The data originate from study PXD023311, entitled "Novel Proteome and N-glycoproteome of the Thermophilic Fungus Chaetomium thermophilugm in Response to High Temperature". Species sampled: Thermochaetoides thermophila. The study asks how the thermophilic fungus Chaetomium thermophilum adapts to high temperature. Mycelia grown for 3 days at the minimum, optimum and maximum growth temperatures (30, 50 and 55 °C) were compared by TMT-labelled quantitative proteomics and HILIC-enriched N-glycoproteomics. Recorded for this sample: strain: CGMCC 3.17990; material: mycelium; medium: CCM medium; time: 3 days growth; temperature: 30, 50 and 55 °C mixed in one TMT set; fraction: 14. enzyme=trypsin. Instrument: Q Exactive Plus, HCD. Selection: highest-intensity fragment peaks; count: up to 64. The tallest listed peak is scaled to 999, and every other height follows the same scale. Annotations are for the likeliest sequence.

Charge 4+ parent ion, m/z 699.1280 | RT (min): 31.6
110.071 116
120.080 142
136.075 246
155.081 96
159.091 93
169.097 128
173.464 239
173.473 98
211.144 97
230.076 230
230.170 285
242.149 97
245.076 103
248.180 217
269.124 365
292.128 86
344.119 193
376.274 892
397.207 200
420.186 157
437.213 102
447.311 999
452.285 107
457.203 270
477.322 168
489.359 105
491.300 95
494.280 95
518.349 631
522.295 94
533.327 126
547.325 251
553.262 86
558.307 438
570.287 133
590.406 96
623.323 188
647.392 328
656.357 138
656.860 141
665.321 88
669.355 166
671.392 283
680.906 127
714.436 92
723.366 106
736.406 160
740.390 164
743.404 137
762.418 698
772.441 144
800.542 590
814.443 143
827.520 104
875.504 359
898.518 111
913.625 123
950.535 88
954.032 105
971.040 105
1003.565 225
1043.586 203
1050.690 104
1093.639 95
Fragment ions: y1 +K(tmt) (376.274) | y2 +A (447.311) | y3 +A (518.349) | y4 +E (647.392) | y5 +D (762.418) | y6 +L (875.504) | y8 +PA (1043.586) | y8^2 (522.295) | y11^2 +PGN (656.357) | b2 +ND (230.076) | b3 +N (344.119) | b4 +L (457.203) | b5 +L (570.287) | b6 +V (669.355) | b7 +A (740.390) | b9 +PL (950.535) | b5-17 (553.262) | b7-17 (723.366) | internal-PG (155.081) | internal-AP (169.097) | internal-PL (211.144) | internal-IQ (242.149) | internal-DE (245.076) | internal-PGN (269.124) | internal-QY (292.128) | internal-PALD (397.207) | internal-QYQ (420.186) | internal-PGNPA (437.213) | internal-PLIQ (452.285) | internal-PLIQYQ (743.404) | immonium Y (136.075) | intact tag (230.170) | y11^2 iso1 (656.860)
Proposed sequence: NDNLLVAPLIQYQPGNPALDEAAK(tmt) (confident, 99%)
Mods: a TMT 6/10/11-plex tag on K24
Neutral mass: 2792.483 Da
Order not fixed by the main ion series: N1-D2, P8-L9, I10-Q13, P14-N16, P17-A18